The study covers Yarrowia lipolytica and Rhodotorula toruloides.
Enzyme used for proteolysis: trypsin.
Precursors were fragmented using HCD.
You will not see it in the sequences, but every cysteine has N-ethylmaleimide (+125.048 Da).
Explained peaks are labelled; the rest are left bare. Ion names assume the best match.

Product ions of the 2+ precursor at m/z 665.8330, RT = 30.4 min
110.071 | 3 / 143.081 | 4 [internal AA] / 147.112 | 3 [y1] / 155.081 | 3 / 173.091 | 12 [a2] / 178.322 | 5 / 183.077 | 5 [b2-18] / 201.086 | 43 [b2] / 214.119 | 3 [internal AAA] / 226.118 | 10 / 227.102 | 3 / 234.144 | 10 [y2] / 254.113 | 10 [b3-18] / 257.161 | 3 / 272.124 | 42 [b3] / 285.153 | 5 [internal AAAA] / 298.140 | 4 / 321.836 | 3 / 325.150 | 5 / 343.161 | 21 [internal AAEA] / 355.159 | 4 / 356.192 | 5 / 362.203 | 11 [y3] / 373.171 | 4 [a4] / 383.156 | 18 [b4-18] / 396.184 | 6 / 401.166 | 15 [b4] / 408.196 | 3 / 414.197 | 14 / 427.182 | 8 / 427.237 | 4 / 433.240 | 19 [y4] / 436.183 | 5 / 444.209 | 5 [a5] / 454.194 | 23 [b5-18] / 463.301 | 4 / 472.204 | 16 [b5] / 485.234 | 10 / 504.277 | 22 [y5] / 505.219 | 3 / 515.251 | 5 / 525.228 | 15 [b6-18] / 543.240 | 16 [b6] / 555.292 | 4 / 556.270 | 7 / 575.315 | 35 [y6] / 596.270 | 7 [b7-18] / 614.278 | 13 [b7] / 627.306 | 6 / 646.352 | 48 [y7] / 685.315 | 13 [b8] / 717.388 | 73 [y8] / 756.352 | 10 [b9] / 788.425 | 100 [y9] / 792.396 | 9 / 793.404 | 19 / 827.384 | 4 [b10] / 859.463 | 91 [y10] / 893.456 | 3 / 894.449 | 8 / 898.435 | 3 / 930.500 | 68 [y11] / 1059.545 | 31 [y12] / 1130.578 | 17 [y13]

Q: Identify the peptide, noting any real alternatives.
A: EAAEAAAAAAAAQSK, 99%

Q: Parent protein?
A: RHTO0S07e08196g1_1 (RHTO0S_07e08196g, A0A061B0T4, Rhodotorula toruloides), residues 377 to 391; number of other genes with the same peptide: 2.

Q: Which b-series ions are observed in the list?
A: b2, b3, b4, b5, b6, b7, b8, b9 and b10.

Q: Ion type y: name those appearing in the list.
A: y1, y2, y3, y4, y5, y6, y7, y8, y9, y10, y11, y12 and y13.

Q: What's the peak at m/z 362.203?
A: Identity of m/z 362.203: y3 - the last 3 residues (QSK), charge 1+.